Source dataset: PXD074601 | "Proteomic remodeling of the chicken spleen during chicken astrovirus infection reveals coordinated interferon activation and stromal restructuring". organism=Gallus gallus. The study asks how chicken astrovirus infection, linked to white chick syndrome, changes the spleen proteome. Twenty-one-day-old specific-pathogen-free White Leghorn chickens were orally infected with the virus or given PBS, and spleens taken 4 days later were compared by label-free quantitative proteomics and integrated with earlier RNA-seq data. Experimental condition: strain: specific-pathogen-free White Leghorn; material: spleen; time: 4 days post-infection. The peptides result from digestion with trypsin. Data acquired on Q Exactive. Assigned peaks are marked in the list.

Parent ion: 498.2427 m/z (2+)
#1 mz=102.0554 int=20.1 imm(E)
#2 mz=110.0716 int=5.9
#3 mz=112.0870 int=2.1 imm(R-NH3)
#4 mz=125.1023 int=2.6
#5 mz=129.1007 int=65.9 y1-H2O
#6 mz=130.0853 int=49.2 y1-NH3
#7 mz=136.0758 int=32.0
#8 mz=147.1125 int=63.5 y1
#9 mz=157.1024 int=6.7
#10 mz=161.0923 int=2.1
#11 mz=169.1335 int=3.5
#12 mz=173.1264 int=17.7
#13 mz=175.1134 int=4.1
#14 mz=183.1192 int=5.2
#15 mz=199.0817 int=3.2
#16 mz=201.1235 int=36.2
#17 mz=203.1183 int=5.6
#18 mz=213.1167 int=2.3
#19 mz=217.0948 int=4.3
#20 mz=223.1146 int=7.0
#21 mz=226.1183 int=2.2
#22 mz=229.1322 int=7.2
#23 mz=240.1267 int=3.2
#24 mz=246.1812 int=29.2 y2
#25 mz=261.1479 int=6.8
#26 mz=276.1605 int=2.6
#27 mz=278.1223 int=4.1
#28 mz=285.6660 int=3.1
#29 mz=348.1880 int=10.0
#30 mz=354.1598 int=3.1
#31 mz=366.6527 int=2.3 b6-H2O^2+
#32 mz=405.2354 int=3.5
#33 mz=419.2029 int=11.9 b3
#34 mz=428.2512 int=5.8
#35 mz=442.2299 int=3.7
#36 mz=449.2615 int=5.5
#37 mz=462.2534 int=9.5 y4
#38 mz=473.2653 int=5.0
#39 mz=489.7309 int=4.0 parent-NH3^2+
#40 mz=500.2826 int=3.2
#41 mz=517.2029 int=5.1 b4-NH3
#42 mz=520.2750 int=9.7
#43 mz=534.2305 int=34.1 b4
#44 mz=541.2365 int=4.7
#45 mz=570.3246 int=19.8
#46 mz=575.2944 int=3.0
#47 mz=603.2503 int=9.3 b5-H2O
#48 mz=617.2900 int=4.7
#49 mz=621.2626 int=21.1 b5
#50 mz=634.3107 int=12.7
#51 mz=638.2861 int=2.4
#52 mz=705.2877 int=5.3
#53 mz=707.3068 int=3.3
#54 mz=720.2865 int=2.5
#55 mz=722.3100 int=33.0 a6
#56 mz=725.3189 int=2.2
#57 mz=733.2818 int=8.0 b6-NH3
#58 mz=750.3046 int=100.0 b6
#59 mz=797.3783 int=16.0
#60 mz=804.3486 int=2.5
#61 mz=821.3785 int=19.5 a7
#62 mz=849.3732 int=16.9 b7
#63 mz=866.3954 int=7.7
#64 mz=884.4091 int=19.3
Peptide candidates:
1. RFDDSEVK [0.99]
Mods: none
Chemical formula: C42H66N12O16
Theoretical neutral mass: 994.4720 Da
Matched intensity: 61%
Measured neutral mass: 994.471 Da
Order not fixed by the main ion series: R1-D3
Probably co-isolated: STSHQPSPVPPTQK, charge 3, m/z 497.59; its peaks: 541.2365 [b5], 570.3246 [y5], 638.2861 [b6], 725.3189 [b7]